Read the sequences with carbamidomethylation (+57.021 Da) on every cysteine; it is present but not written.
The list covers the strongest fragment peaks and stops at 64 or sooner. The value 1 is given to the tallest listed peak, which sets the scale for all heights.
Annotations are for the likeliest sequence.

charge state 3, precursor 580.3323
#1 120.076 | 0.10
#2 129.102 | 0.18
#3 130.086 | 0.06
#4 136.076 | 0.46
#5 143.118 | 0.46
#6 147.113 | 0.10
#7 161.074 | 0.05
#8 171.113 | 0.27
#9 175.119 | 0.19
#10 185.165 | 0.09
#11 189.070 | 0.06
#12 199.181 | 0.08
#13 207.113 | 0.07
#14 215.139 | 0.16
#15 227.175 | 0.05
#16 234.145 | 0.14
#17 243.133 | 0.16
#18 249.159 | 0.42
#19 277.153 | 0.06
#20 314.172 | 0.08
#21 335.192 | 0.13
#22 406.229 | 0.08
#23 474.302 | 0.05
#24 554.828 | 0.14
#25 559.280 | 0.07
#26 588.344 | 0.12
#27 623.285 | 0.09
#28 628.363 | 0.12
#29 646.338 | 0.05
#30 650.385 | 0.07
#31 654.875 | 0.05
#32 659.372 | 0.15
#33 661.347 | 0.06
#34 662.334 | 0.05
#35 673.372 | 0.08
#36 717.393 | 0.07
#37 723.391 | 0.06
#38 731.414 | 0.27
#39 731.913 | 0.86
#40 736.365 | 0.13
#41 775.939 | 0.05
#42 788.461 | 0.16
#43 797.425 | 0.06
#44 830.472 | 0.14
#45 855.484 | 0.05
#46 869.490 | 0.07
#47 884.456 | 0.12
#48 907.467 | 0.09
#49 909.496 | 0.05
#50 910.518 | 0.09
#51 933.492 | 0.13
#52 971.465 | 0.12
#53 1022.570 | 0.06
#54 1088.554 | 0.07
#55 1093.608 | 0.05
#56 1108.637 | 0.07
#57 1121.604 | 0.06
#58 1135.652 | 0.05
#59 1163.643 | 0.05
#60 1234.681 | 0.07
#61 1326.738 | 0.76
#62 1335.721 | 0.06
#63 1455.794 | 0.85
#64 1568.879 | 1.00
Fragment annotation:
147.113	y1
234.145	y2
335.192	y3
406.229	y4
659.372	y7
855.484	y9
1108.637	y11
554.828	y11^2
628.363	y12^2
1326.738	y13
1455.794	y14
1568.879	y15
171.113	b2
1234.681	b12
129.102	y1-H2O
130.086	y1-NH3
654.875	y13-H2O^2
775.939	y15-H2O^2
143.118	a2
215.139	internal-IE-CO
243.133	internal-IE
314.172	internal-IEA
Candidate: AVIEAFPRPVPGVATSK [almost certain, 99%]
Modified residues: none
Bonds covered: 12 of 16
From protein: TATA-binding protein interacting (TIP20) domain-containing protein (SMACR_07972, A0A8S8ZMD9)
Taxon: Sordaria macrospora
Measured neutral mass: 1737.975 Da

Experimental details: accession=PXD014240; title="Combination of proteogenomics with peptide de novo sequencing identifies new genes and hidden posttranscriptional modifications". The sample was obtained from Sordaria macrospora. Sample details: strain: R19027 (wild type); genotype: wild type; genome: PRJNA391581; material: mycelium; time: 7 days; medium: BMM liquid medium; method: trypsin digestion, pH 8. The digesting enzyme was trypsin.